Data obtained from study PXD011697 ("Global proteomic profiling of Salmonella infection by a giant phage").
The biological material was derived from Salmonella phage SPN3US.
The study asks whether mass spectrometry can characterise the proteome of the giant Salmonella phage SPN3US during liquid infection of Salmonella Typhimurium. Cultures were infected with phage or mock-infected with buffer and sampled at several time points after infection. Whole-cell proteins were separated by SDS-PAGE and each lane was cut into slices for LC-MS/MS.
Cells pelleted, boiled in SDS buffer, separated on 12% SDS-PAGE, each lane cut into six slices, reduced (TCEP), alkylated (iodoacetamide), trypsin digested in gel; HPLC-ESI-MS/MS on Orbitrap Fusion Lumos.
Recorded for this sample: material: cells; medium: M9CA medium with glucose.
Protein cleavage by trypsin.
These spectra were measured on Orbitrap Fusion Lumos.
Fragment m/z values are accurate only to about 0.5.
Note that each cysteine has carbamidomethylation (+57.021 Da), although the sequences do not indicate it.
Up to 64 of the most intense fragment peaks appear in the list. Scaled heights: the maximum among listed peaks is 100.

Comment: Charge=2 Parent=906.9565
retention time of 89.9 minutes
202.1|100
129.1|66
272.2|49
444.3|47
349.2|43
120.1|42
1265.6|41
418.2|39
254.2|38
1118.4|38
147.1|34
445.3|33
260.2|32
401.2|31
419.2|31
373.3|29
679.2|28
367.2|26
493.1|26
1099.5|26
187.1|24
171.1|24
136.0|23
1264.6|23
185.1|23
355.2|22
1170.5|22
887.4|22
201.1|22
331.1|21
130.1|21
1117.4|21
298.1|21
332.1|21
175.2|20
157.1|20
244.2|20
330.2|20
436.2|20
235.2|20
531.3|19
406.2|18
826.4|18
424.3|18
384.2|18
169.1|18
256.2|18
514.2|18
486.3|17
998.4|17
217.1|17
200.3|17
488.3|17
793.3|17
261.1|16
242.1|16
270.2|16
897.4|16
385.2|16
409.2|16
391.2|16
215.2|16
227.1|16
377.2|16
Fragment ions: 147.1 is y1; 260.2 is y2; 373.3 is y3; 444.3 is y4; 887.4 is y8; 1117.4 is y10; 1264.6 is y11; 202.1 is b2; 349.2 is b3; 436.2 is b4; 129.1 is y1-H2O; 242.1 is y2-H2O; 185.1 is b2-NH3; 331.1 is b3-H2O; 418.2 is b4-H2O; 531.3 is b5-H2O; 679.2 is b6-NH3; 793.3 is b7-H2O; 120.1 is imm(F)
Assignment: SNFSLFDDTDQVALLK [99%]
Modified residues: none
Molecular formula: C81H125N19O28
Calculated mass: 1811.8941 Da
Bond coverage: 10 of 15
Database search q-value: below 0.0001